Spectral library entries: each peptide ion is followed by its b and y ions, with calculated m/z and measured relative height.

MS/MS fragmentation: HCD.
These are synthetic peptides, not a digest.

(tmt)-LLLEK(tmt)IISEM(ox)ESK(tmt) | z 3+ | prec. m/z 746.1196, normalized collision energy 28
1861.076	1 (b12)
1281.891	4 (b7)
1181.629	4 (y8)
1168.807	4 (b6)
1068.544	12 (y7)
1055.723	3 (b5)
955.460	27 (y6)
947.552	24 (y12 2+)
931.041	4 (b12 2+)
891.010	15 (y11 2+)
887.525	15 (b11 2+)
868.428	6 (y5)
834.468	10 (y10 2+)
823.004	6 (b10 2+)
769.947	13 (y9 2+)
749.486	37 (b9 2+)
739.386	9 (y4)
698.465	18 (b4)
684.965	33 (b8 2+)
641.449	100 (b7 2+)
592.350	18 (y3)
584.907	76 (b6 2+)
569.422	15 (b3)
528.365	43 (b5 2+)
463.308	27 (y2)
456.338	25 (b2)
376.276	15 (y1)
343.254	33 (b1)

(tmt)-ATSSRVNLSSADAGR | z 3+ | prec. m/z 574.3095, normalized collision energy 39
989.501	2 (y10)
890.433	4 (y9)
776.390	4 (y8)
773.905	7 (b14 2+)
745.394	4 (b13 2+)
709.875	60 (b12 2+)
663.306	13 (y7)
660.337	2 (y13 2+)
652.362	4 (b11 2+)
616.843	6 (b10 2+)
576.274	9 (y6)
573.327	4 (b9 2+)
529.811	3 (b8 2+)
489.287	4 (b3)
489.242	2 (y5)
473.269	5 (b7 2+)
418.204	4 (y4)
402.255	5 (b2)
366.714	11 (b5 2+)
303.178	100 (y3)
301.207	6 (b1)
232.140	3 (y2)
175.119	22 (y1)

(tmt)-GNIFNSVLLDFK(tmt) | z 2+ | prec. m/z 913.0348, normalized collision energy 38
1311.751	4 (y9)
1302.725	16 (b10)
1187.699	7 (b9)
1164.683	6 (y8)
1074.615	19 (b8)
1050.640	8 (y7)
961.530	23 (b7)
864.539	21 (y5)
862.462	31 (b6)
775.430	25 (b5)
751.455	22 (y4)
661.387	24 (b4)
638.371	16 (y3)
523.344	100 (y2)
514.319	38 (b3)
401.235	54 (b2)
376.276	31 (y1)
287.192	14 (b1)

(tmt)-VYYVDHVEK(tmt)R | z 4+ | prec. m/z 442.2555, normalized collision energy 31
869.461	13 (b5)
754.434	5 (b4)
719.388	5 (y9 2+)
655.365	54 (b3)
637.856	13 (y8 2+)
617.819	1 (b8 2+)
556.325	44 (y7 2+)
532.377	3 (y2)
531.301	1 (b9 3+)
506.790	100 (y6 2+)
503.763	5 (b6 2+)
492.302	68 (b2)
449.277	77 (y5 2+)
425.573	1 (y8 3+)
380.748	27 (y4 2+)
371.219	4 (y7 3+)
338.196	8 (y6 3+)
331.213	9 (y3 2+)
329.239	25 (b1)
299.854	25 (y5 3+)
266.692	17 (y2 2+)
175.119	21 (y1)

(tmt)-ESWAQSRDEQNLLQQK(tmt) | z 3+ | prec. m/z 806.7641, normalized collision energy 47
918.452	9 (b6)
831.420	38 (b5)
780.866	15 (b11 2+)
745.477	12 (y4)
723.844	6 (b10 2+)
703.361	63 (b4)
659.815	7 (b9 2+)
632.324	63 (b3)
595.294	15 (b8 2+)
537.780	6 (b7 2+)
504.334	36 (y2)
446.245	92 (b2)
376.276	78 (y1)
359.213	100 (b1)

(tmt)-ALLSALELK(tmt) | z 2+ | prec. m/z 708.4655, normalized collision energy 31
1115.724	47 (y8)
1040.655	35 (b8)
1002.640	57 (y7)
927.571	74 (b7)
889.556	100 (y6)
802.524	38 (y5)
798.529	44 (b6)
731.486	51 (y4)
685.445	49 (b5)
618.402	51 (y3)
614.407	39 (b4)
527.375	85 (b3)
489.360	62 (y2)
414.291	90 (b2)
376.276	68 (y1)
301.207	67 (b1)